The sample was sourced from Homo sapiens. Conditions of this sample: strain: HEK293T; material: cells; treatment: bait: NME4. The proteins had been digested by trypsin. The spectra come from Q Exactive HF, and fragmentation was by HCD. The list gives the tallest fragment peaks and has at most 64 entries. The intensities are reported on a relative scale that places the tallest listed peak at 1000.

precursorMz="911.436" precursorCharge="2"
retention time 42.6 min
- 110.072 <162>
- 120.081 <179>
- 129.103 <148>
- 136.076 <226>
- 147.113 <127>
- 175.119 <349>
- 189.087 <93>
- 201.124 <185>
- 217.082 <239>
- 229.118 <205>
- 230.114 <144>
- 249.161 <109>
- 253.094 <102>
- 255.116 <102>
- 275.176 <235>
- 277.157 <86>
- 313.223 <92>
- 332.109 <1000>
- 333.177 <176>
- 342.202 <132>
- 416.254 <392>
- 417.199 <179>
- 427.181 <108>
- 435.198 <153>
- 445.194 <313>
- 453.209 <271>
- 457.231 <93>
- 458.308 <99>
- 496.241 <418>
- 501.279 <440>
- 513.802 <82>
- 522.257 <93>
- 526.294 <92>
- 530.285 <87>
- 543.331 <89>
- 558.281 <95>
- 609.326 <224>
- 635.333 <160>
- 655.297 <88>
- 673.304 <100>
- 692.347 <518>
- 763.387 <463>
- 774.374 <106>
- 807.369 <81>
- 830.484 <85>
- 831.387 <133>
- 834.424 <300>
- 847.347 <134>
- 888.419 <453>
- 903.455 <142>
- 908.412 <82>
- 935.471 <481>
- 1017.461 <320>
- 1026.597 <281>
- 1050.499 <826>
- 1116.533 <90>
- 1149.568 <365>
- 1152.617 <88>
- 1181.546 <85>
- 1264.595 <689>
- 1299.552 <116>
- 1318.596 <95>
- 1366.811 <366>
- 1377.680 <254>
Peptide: SEDLLDVDTAAGGFQQR, probability 0.99
Modified residues: none
Chemical formula: C76H120N22O30
Calculated monoisotopic mass: 1820.8541 Da
Share of listed intensity explained: 53%
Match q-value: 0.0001
Protein: F-box only protein 3 (FBXO3, Q9UK99)
Organism: Homo sapiens
Residues the ladder does not order: S1-E2, G13-Q16
Interpreted peaks: b3 at 332.109; y10 at 1050.499; y12 at 1264.595; y6 at 692.347; y9 at 935.471; y7 at 763.387; y11 at 1149.568; y1 at 175.119; b4 at 445.194; y8 at 834.424; y13 at 1377.680; b2 at 217.082; int(DL) at 229.118; int(DL-CO) at 201.124; imm. F at 120.081; a4 at 417.199; y5 at 635.333; int(DLL) at 342.202; b4-H2O at 427.181; b6 at 673.304; b5 at 558.281; a2 at 189.087; int(DLLD) at 457.231; b6-H2O at 655.297; a5 at 530.285